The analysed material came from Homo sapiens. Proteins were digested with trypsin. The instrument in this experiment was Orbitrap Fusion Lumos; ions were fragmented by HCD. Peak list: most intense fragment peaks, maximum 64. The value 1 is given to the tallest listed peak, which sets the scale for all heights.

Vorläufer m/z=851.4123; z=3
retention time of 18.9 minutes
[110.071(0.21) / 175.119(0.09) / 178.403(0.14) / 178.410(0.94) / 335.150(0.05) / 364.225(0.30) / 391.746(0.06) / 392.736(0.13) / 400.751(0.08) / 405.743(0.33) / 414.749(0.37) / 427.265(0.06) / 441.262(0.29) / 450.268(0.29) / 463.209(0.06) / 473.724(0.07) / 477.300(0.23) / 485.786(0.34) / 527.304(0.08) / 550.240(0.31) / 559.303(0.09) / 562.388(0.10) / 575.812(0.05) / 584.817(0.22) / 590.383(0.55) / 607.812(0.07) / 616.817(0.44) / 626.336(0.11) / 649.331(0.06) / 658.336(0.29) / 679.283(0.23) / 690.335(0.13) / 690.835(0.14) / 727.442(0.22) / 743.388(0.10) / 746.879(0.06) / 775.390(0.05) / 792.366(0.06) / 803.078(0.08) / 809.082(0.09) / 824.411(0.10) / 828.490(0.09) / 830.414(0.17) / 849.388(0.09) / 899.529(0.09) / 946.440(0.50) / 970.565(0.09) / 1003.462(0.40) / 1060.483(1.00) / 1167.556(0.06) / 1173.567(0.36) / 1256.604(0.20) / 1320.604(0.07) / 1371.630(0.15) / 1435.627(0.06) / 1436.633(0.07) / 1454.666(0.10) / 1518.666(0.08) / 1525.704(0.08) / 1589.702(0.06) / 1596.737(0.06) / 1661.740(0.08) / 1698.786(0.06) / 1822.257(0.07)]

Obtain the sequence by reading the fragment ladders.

Precursor at m/z 851.4123 and 3+, hence neutral mass 2551.215 Da.

From a start of water plus a proton (19.018), the y ions read from the C-terminal end:
y1 175.119: +156.101 = R
y2 335.150: +160.031 = C(+57.02)
y3 463.209: +128.059 = Q
y4 550.240: +87.031 = S
y5 679.283: +129.043 = E
y6 792.366: +113.083 = L/I
y7 849.388: +57.022 = G
y8 946.440: +97.052 = P
y9 1003.462: +57.022 = G
y10 1060.483: +57.021 = G
y11 1173.567: +113.084 = L/I
y12 1320.604: +147.037 = M(+15.99)
y13 1435.627: +115.023 = D
MH+ exceeds the last y ion by 1116.60, corresponding to an unread stretch

We read the b series from the N-terminus, starting from a proton (1.007):
b2 477.300: +476.293 = a gap consistent with A + T, after taking off the terminal +304.21
b3 590.383: +113.083 = L/I
b4 727.442: +137.059 = H
b5 828.490: +101.048 = T
b6 899.529: +71.039 = A
b7 970.565: +71.036 = A

b 970.565 plus y 1435.627 differs from the neutral mass plus two protons by 147.04 = M(+15.99)

Partial sequence: [gap 476.293]LHTAAM(ox)DM(ox)LGGPGLESQC(cam)R. Mass does not tell L from I, so L stands for either.

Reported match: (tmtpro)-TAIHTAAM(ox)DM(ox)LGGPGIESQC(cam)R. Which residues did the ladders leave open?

(tmtpro)-TA accounts for the 476.293 gap (calc. 476.292).
Peptide mass: 2551.215 Da (calculated).

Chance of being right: 0.99
Assignments:
110.07  imm H
175.12  y1
335.15  y2
364.23  b4^2
405.74  b5-H2O^2
414.75  b5^2
441.26  b6-H2O^2
450.27  b6^2
463.21  y3
473.72  y8^2
477.30  b2
485.79  b7^2
550.24  y4
559.30  b8^2
562.39  a3
590.38  b3
607.81  b9-H2O^2
616.82  b9^2
679.28  y5
690.34  b10^2
690.84  b10^2 M+1
727.44  b4
746.88  b11^2
775.39  b12^2
792.37  y6
828.49  b5
849.39  y7
899.53  b6
946.44  y8
970.57  b7
1003.46  y9
1060.48  y10
1173.57  y11
1256.60  y12-CH4SO
1320.60  y12
1371.63  y13-CH4SO
1435.63  y13
1436.63  y13 M+1
1518.67  y14-CH4SO
1589.70  y15-CH4SO